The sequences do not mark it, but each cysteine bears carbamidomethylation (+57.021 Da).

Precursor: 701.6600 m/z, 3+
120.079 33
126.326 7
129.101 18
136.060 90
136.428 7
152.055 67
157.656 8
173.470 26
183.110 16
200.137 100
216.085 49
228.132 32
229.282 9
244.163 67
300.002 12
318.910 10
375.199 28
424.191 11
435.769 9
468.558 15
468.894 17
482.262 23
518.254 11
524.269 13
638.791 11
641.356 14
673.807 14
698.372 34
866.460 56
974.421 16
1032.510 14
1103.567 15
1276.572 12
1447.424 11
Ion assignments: none made
Match: no reliable match

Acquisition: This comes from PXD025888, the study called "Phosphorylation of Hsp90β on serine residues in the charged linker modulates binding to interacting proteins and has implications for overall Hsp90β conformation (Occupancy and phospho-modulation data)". The sample was prepared from Homo sapiens. Source instrument: Orbitrap Fusion.